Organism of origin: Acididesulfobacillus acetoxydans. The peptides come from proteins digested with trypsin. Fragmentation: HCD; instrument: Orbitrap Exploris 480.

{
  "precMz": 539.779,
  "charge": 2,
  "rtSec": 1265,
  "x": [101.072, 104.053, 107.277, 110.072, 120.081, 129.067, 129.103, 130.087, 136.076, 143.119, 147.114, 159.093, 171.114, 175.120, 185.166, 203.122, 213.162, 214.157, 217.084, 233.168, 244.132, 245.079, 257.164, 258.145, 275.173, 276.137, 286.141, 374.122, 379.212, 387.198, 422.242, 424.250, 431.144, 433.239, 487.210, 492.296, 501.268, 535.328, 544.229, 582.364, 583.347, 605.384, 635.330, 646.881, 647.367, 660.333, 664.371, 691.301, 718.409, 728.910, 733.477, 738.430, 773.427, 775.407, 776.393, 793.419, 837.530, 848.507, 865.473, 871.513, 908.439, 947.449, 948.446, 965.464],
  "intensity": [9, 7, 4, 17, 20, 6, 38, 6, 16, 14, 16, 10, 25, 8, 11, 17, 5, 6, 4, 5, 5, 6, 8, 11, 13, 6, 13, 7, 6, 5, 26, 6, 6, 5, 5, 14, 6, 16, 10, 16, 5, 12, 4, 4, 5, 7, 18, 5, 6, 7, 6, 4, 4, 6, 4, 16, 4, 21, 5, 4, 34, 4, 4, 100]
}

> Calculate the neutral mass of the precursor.
A neutral mass of 1077.543 Da follows from (m/z − 1.00728) × 2.

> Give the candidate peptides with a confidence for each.
LGDEELFQK - 99%

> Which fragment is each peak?
147.114 -> y1+ | 275.173 -> y2+ | 422.242 -> y3+ | 535.328 -> y4+ | 664.371 -> y5+ | 793.419 -> y6+ | 908.439 -> y7+ | 965.464 -> y8+ | 171.114 -> b2+ | 286.141 -> b3+ | 544.229 -> b5+ | 129.103 -> y1-H2O+ | 130.087 -> y1-NH3+ | 257.164 -> y2-H2O+ | 775.407 -> y6-H2O+ | 776.393 -> y6-NH3+ | 947.449 -> y8-H2O+ | 948.446 -> y8-NH3+ | 143.119 -> a2+ | 258.145 -> a3+ | 217.084 -> internal DE-CO | 245.079 -> internal DE | 276.137 -> internal FQ | 374.122 -> internal DEE | 431.144 -> internal GDEE | 487.210 -> internal DEEL | 101.072 -> Imm-Q | 120.081 -> Imm-F
Apparently also in the isolation window: MVDKIIGFR/2 at m/z 539.81, with 175.120 -> y1+ | 379.212 -> y3+ | 492.296 -> y4+ | 605.384 -> y5+ | 733.477 -> y6+ | 848.507 -> y7+